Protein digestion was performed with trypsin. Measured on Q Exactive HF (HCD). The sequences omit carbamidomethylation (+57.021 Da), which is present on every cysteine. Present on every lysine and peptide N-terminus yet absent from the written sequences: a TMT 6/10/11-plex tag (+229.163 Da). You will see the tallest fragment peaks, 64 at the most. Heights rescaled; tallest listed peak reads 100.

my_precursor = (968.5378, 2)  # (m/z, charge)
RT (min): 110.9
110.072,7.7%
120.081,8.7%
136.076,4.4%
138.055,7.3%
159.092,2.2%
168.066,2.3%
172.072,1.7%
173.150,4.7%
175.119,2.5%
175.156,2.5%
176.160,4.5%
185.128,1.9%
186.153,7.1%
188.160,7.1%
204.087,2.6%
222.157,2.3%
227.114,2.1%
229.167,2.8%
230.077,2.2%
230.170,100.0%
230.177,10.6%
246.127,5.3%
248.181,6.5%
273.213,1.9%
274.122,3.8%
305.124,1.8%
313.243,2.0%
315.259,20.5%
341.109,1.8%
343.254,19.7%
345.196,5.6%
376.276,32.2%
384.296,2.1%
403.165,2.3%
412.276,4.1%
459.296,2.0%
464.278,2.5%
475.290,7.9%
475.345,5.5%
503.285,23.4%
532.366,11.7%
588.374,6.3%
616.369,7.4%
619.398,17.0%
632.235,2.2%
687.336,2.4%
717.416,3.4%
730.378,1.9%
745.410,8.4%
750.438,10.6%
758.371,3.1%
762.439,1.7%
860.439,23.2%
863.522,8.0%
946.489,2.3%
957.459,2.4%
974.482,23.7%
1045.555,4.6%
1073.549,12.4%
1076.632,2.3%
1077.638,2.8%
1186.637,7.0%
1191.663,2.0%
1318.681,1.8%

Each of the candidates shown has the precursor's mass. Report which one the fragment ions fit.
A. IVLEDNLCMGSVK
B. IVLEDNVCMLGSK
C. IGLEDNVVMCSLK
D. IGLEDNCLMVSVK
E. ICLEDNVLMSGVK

E, namely ICLEDNVLMSGVK.

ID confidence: very high
Matched peaks: y_1+ at 376.276, y_2+ at 475.345, y_3+ at 532.366, y_4+ at 619.398, y_5+ at 750.438, y_6+ at 863.522, y_8+ at 1076.632, y_9+ at 1191.663, b_1+ at 343.254, b_2+ at 503.285, b_3+ at 616.369, b_4+ at 745.410, b_5+ at 860.439, b_6+ at 974.482, b_7+ at 1073.549, b_8+ at 1186.637, b_6-NH3+ at 957.459, a_1+ at 315.259, a_2+ at 475.290, a_3+ at 588.374, a_4+ at 717.416, a_6+ at 946.489, a_7+ at 1045.555, int. DN at 230.077, int. CL-CO at 246.127, int. CL at 274.122, int. CLE at 403.165, cleaved tag at 230.170, y_8+ M+1 at 1077.638